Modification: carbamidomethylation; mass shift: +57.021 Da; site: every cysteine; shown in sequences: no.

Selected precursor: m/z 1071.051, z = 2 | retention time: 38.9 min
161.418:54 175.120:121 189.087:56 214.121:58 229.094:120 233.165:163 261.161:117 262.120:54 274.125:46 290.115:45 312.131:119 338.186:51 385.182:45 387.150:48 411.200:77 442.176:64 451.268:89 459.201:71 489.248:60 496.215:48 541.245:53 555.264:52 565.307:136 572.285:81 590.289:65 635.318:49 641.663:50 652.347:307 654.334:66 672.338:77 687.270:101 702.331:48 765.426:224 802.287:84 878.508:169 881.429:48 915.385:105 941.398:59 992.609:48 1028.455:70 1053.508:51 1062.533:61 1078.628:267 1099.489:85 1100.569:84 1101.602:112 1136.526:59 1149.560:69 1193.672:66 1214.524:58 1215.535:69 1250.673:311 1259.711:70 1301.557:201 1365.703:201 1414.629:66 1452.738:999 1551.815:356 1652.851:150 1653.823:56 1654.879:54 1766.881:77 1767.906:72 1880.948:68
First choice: IFNNTVSDGDSLLLSNLYR [99%]
PTMs: none; Chemical formula: C94H149N25O32; Monoisotopic mass: 2140.0800 Da; Share of listed intensity explained: 63%; Bonds covered: 16 of 18; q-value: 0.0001; Order not shown by the fragments: I1-F2, S11-L12
Fragment assignments:
161.418 54 ?
175.120 121 y1
189.087 56 ?
214.121 58 ?
229.094 120 internal NN
233.165 163 a2
261.161 117 b2
262.120 54 internal FN
274.125 46 ?
290.115 45 ?
312.131 119 ?
338.186 51 y2
385.182 45 ?
387.150 48 ?
411.200 77 ?
442.176 64 ?
451.268 89 y3
459.201 71 ?
489.248 60 b4
496.215 48 ?
541.245 53 ?
555.264 52 ?
565.307 136 y4
572.285 81 b5-H2O
590.289 65 b5
635.318 49 y5-NH3
641.663 50 ?
652.347 307 y5
654.334 66 ?
672.338 77 b6-NH3
687.270 101 ?
702.331 48 ?
765.426 224 y6
802.287 84 ?
878.508 169 y7
881.429 48 ?
915.385 105 ?
941.398 59 ?
992.609 48 ?
1028.455 70 ?
1053.508 51 ?
1062.533 61 p-NH3^2
1078.628 267 y9
1099.489 85 ?
1100.569 84 ?
1101.602 112 ?
1136.526 59 ?
1149.560 69 ?
1193.672 66 y10
1214.524 58 ?
1215.535 69 ?
1250.673 311 y11
1259.711 70 ?
1301.557 201 ?
1365.703 201 y12
1414.629 66 ?
1452.738 999 y13
1551.815 356 y14
1652.851 150 y15
1653.823 56 ?
1654.879 54 ?
1766.881 77 y16
1767.906 72 ?
1880.948 68 y17

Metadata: Recorded for this sample: organism: Plasmodium falciparum; strain: NF54; extract: streptavidin pull-down of biotinylated proteins; method: nanoLC-MS/MS Orbitrap Exploris 480 DDA positive mode. The proteins had been digested by trypsin. Tandem mass spectra were obtained by HCD.